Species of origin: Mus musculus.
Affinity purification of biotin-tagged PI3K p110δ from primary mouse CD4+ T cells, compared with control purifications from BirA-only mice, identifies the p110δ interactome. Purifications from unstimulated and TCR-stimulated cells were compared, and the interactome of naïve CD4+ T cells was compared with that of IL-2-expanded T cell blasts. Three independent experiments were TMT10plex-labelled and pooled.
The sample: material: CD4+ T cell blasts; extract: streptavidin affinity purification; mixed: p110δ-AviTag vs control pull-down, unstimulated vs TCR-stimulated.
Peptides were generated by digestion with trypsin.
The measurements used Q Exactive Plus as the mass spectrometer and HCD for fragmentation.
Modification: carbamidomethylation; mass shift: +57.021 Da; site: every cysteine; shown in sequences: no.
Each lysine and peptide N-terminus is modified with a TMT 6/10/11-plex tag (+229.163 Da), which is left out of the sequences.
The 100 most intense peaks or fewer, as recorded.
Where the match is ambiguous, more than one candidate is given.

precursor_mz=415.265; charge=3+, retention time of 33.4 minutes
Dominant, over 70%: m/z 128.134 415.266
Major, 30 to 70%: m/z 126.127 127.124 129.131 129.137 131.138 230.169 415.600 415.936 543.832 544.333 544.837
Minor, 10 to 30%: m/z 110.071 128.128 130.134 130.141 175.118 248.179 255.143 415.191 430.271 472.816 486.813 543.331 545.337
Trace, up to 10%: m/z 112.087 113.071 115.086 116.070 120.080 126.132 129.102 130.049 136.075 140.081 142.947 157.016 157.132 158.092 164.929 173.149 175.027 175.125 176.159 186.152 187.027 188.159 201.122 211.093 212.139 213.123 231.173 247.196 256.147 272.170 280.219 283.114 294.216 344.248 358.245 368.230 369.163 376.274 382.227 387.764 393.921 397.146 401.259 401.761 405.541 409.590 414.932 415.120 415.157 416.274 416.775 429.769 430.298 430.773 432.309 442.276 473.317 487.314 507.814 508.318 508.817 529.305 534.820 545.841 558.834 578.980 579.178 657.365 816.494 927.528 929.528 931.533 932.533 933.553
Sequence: KQSGLPR (firm)
Mods: only the fixed ones | Theoretical neutral mass: 1242.7814 Da | Matched intensity: 64% | From protein: Probable ATP-dependent RNA helicase DDX27 (Ddx27, Q921N6) | Location: 738-744
Fragment matches: 175.118 y1 +R; 272.170 y2 +P; 442.276 y4 +GL; 529.305 y5 +S; 657.365 y6 +Q; 294.216 b1(2+) +K; 358.245 b2(2+) +Q; 401.761 b3(2+) +S; 430.271 b4(2+) +G; 486.813 b5(2+) +L; 158.092 y1-NH3; 255.143 y2-NH3; 368.230 y3-NH3; 409.590 prec-NH3(3+); 415.266 prec(3+); 112.087 R-NH3 immonium; 230.169 intact tag; 126.127 tag reporter; 126.132 tag reporter; 127.124 tag reporter; 128.128 tag reporter; 128.134 tag reporter; 129.131 tag reporter; 129.137 tag reporter; 130.134 tag reporter; 130.141 tag reporter; 131.138 tag reporter; 231.173 intact tag 13C; 256.147 y2-NH3 13C; 415.600 prec(3+) 13C; 415.936 prec(3+) 13C2; 416.274 prec(3+) 13C3; 430.773 b4(2+) 13C; 487.314 b5(2+) 13C